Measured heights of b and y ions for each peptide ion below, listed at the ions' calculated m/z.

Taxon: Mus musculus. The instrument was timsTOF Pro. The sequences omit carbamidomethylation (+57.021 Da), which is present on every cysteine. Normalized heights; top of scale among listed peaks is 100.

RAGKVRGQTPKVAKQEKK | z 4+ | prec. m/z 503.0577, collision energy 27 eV
- 413.262 (39) <b(4)>,
- 415.758 (55) <y(7)++>,
- 477.783 (55) <b(9)++>,
- 526.310 (65) <b(10)++>,
- 528.332 (100) <y(9)++>,
- 532.309 (20) <y(4)>,
- 590.357 (74) <b(11)++>,
- 639.891 (96) <b(12)++>,
- 660.404 (43) <y(5)>,
- 675.410 (55) <b(13)++>,
- 725.453 (43) <b(7)>,
- 731.441 (47) <y(6)>,
- 830.509 (47) <y(7)>,
- 958.604 (55) <y(8)>

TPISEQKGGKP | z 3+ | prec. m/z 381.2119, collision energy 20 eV
- 312.192 (60) <b(3)>,
- 358.208 (66) <y(4)>,
- 399.224 (61) <b(4)>,
- 415.722 (79) <y(8)++>,
- 421.224 (100) <b(8)++>,
- 472.264 (89) <y(9)++>,
- 486.303 (78) <y(5)>,
- 513.783 (69) <b(10)++>,
- 520.790 (66) <y(10)++>,
- 528.266 (97) <b(5)>,
- 614.362 (22) <y(6)>,
- 656.325 (50) <b(6)>,
- 743.405 (39) <y(7)>,
- 830.437 (68) <y(8)>,
- 898.463 (51) <b(9)>,
- 943.521 (37) <y(9)>

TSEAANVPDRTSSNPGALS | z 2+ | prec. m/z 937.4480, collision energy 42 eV
- 389.167 (34) <b(4)>,
- 444.245 (100) <y(5)>,
- 460.204 (51) <b(5)>,
- 558.288 (41) <y(6)>,
- 574.247 (35) <b(6)>,
- 645.320 (14) <y(7)>,
- 673.315 (76) <b(7)>,
- 770.368 (25) <b(8)>,
- 833.400 (39) <y(9)>,
- 885.395 (34) <b(9)>,
- 1104.528 (27) <y(11)>

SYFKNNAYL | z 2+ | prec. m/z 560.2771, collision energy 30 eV
- 295.165 (56) <y(2)>,
- 398.171 (59) <b(3)>,
- 640.309 (38) <b(5)>,
- 722.383 (42) <y(6)>,
- 754.352 (42) <b(6)>,
- 825.389 (79) <b(7)>,
- 869.452 (100) <y(7)>,
- 988.452 (87) <b(8)>